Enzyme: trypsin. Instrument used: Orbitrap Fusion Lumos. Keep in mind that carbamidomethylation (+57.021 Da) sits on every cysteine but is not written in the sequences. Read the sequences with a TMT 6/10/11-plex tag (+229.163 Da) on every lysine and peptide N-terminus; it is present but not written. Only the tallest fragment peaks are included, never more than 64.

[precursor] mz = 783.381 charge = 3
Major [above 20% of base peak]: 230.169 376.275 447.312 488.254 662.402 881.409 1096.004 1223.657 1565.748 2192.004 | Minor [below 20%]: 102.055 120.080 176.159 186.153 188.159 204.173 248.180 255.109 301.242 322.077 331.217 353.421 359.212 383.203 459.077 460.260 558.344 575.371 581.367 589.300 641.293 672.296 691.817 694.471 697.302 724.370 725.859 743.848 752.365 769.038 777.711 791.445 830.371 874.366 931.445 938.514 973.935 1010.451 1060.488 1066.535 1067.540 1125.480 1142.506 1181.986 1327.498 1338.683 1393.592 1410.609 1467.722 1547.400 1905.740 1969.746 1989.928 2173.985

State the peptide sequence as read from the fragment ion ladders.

For the precursor at m/z 783.381 in charge state 3+, the neutral mass is 2347.121 Da.

y series from the C-terminal end, starting value H2O + H+ (19.018):
y1 376.275: +357.257 = K(+229.16)
y2 447.312: +71.037 = A
y3 575.371: +128.059 = Q
y4 662.402: +87.031 = S
y5 791.445: +129.043 = E
y6 938.514: +147.069 = F
y8 1223.657: +285.143 = possibly E + R, or V + W (order not shown)
y9 1338.683: +115.026 = D
y10 1467.722: +129.039 = E
y? 1989.928: +522.206 = a stretch of undetermined residues
From: last y ion; to: whole peptide (MH+); difference: 358.20 = E with the terminal +229.16

b ladder, starting at 1.007 for a proton, read from the N-terminus:
b1 359.212: +358.205 = E with the terminal +229.16
b2 488.254: +129.042 = E
b3 589.300: +101.046 = T
b4 752.365: +163.065 = Y
b5 881.409: +129.044 = E
b6 1010.451: +129.042 = E
b7 1125.480: +115.029 = D
b9 1410.609: +285.129 = possibly E + R, or V + W (order not shown)

Sequence with mass gaps: EETYEED[285.129 Da]FESQAK.

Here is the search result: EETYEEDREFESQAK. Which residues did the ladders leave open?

RE weighs 285.144, for the gap of 285.129.
Whole peptide: calculated 2347.122 Da, measured 2347.121.

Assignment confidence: 99%
Marked peaks:
| m/z | ion |
|---|---|
| 102.055 | imm. E |
| 120.080 | imm. F |
| 230.169 | whole tag |
| 331.217 | a1+ |
| 359.212 | b1+ |
| 376.275 | y1+ |
| 447.312 | y2+ |
| 460.260 | a2+ |
| 488.254 | b2+ |
| 558.344 | y3-NH3+ |
| 575.371 | y3+ |
| 589.300 | b3+ |
| 641.293 | b8++ |
| 662.402 | y4+ |
| 697.302 | b9-NH3++ |
| 724.370 | a4+ |
| 725.859 | y10-NH3++ |
| 752.365 | b4+ |
| 777.711 | precursor-NH3+++ |
| 791.445 | y5+ |
| 881.409 | b5+ |
| 938.514 | y6+ |
| 1010.451 | b6+ |
| 1125.480 | b7+ |
| 1223.657 | y8+ |
| 1338.683 | y9+ |
| 1393.592 | b9-NH3+ |
| 1410.609 | b9+ |
| 1467.722 | y10+ |
| 1989.928 | y14+ |